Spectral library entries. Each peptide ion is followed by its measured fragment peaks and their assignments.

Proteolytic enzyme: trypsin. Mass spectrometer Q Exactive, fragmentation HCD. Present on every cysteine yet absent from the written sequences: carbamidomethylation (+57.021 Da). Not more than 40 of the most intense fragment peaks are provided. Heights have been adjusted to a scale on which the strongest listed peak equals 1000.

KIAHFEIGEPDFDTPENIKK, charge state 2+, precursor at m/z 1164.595
mass 209.103; y 584; id AH internal
mass 275.207; y 472; id y2
mass 285.134; y 400; id HF internal
mass 341.145; y 646; id PEN internal
mass 356.171; y 396; id AHF internal
mass 426.234; y 229
mass 450.281; y 717; id b4
mass 454.229; y 285; id PENI internal
mass 485.214; y 334; id AHFE internal
mass 502.334; y 303; id y4
mass 569.355; y 218; id a5
mass 597.350; y 431; id b5
mass 598.297; y 320
mass 726.392; y 480; id b6
mass 728.430; y 731; id y6
mass 811.479; y 250; id a7
mass 829.476; y 869; id y7
mass 839.475; y 602; id b7
mass 848.496; y 295
mass 874.486; y 1000
mass 930.447; y 219
mass 1008.988; y 267
mass 1025.540; y 941; id b9
mass 1044.507; y 233
mass 1091.570; y 310; id y9
mass 1156.090; y 329; id prec-NH3²⁺
mass 1237.623; y 229; id b11
mass 1303.650; y 792; id y11
mass 1304.655; y 804; id y11 13C
mass 1400.734; y 270
mass 1489.715; y 516; id y13
mass 1490.719; y 708; id y13 13C
mass 1499.711; y 412; id b13
mass 1500.716; y 423; id b13 13C
mass 1600.758; y 291; id b14
mass 1601.767; y 346; id b14 13C
mass 1602.789; y 379; id y14
mass 1731.843; y 251; id y15
mass 1732.844; y 350; id y15 13C
mass 1879.914; y 455
Assignment confidence: almost certain

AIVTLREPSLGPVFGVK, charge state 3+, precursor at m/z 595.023
mass 129.102; y 126; id y1-H2O
mass 130.086; y 61; id y1-NH3
mass 142.123; y 46
mass 143.118; y 44
mass 147.113; y 105; id y1
mass 159.092; y 30
mass 169.134; y 37
mass 171.113; y 29
mass 173.128; y 125
mass 185.165; y 30
mass 187.144; y 1000
mass 201.123; y 85
mass 215.139; y 265
mass 234.145; y 39
mass 246.181; y 31; id y2
mass 251.150; y 31
mass 300.192; y 38
mass 303.203; y 75; id y3
mass 314.207; y 26
mass 450.271; y 96; id y4
mass 468.257; y 24
mass 510.796; y 25
mass 569.340; y 27; id b11²⁺
mass 646.392; y 31; id y6
mass 699.908; y 43; id y13²⁺
mass 700.411; y 45; id y13²⁺ 13C
mass 703.416; y 55; id y7
mass 735.426; y 187
mass 753.425; y 28
mass 784.961; y 473
mass 798.446; y 22
mass 824.464; y 23
mass 866.509; y 29
mass 923.531; y 59
mass 1000.586; y 36; id y10
mass 1091.656; y 36
mass 1119.652; y 42; id b11-H2O
mass 1193.583; y 33
mass 1323.747; y 49
mass 1422.809; y 24
Assignment confidence: almost certain

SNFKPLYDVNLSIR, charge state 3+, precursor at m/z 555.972
mass 115.050; y 98
mass 120.081; y 253; id immonium F
mass 129.102; y 700
mass 136.076; y 646; id immonium Y
mass 147.113; y 84
mass 157.061; y 157
mass 173.128; y 88; id LS-CO internal
mass 175.119; y 307; id y1
mass 183.149; y 155; id PL-CO internal
mass 185.056; y 132; id b2-NH3
mass 187.108; y 159
mass 200.139; y 113; id NL-CO internal
mass 201.123; y 98; id LS internal
mass 202.082; y 547; id b2
mass 211.144; y 160; id PL internal
mass 228.134; y 90; id NL internal
mass 275.171; y 85
mass 276.171; y 172; id FK internal
mass 279.097; y 113; id YD internal
mass 284.658; y 77
mass 288.203; y 107; id y2
mass 349.150; y 157; id b3
mass 375.235; y 570; id y3
mass 460.219; y 87; id b4-NH3
mass 488.319; y 452; id y4
mass 489.234; y 278; id PLYD internal
mass 585.335; y 179; id y5-NH3
mass 602.362; y 1000; id y5
mass 613.330; y 179
mass 617.330; y 112
mass 670.354; y 83; id b6-NH3
mass 684.403; y 79; id y6-NH3
mass 687.383; y 140; id b6
mass 701.430; y 244; id y6
mass 764.396; y 99
mass 799.431; y 97; id y7-NH3
mass 816.457; y 262; id y7
mass 965.472; y 299; id b8
mass 979.520; y 102; id y8
mass 1189.658; y 143; id y10
Assignment confidence: almost certain

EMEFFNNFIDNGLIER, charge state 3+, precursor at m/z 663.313
mass 143.118; y 92; id GL-CO internal
mass 147.113; y 108
mass 167.081; y 301
mass 171.112; y 75; id GL internal
mass 175.119; y 319; id y1
mass 185.092; y 118
mass 197.128; y 67
mass 201.123; y 115
mass 215.085; y 123
mass 215.139; y 183
mass 227.102; y 69
mass 229.092; y 85; id NN internal
mass 233.095; y 162; id a2
mass 233.164; y 107
mass 243.079; y 170; id b2-H2O
mass 249.123; y 76; id EF-CO internal
mass 261.090; y 103; id b2
mass 262.118; y 121; id FN internal
mass 277.118; y 138; id EF internal
mass 287.098; y 70; id DNG internal
mass 301.186; y 229
mass 304.161; y 141; id y2
mass 356.144; y 70
mass 359.134; y 96
mass 372.122; y 214; id b3-H2O
mass 376.161; y 136; id FNN internal
mass 390.132; y 102; id b3
mass 417.245; y 235; id y3
mass 422.720; y 83
mass 519.190; y 100; id b4-H2O
mass 523.230; y 79; id FFNN internal
mass 530.329; y 80; id y4
mass 587.350; y 199; id y5
mass 684.366; y 71; id y6-NH3
mass 701.392; y 487; id y6
mass 799.393; y 179; id y7-NH3
mass 816.419; y 1000; id y7
mass 844.432; y 219
mass 929.504; y 500; id y8
mass 1076.572; y 78; id y9
Assignment confidence: almost certain